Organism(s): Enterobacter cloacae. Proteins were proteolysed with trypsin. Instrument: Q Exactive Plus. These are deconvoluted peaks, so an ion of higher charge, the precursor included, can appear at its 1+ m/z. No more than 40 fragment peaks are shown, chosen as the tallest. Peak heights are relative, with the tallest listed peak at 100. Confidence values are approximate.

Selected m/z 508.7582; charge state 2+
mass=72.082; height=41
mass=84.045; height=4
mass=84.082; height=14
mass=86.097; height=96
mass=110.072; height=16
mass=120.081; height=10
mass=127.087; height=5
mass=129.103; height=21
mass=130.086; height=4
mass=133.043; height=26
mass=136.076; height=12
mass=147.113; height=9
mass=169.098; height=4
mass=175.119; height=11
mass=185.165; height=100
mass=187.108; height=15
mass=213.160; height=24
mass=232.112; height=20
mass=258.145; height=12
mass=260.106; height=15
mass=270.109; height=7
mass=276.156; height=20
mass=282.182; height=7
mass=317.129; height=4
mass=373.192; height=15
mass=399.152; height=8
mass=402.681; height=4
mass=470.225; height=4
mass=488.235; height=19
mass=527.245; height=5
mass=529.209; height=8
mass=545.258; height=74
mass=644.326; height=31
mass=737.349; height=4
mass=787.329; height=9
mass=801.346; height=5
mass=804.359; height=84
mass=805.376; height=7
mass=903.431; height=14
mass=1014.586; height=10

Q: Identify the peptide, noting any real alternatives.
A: LVC[+57.0215]VGPDEK, confident

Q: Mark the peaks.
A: {"Imm-V": 72.082, "Imm-E-H2O": 84.045, "Imm-K-NH3": 84.082, "Imm-L/I": 86.097, "y1-H2O": 129.103, "y1-NH3": 130.086, "Imm-C(cam)": 133.043, "y1": 147.113, "a2": 185.165, "b2": 213.160, "int(VC[+57.0215]-CO)": 232.112, "y2-H2O": 258.145, "int(VC[+57.0215])": 260.106, "int(GPD)": 270.109, "y2": 276.156, "int(C[+57.0215]VG)": 317.129, "b3": 373.192, "int(GPDE)": 399.152, "y7 2+": 402.681, "y4-H2O": 470.225, "y4": 488.235, "y5-H2O": 527.245, "y5": 545.258, "y6": 644.326, "y7-NH3": 787.329, "y7": 804.359, "y8": 903.431}

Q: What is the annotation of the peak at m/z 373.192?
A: It is b3 at m/z 373.192: the first 3 residues (LVC), charge 1+.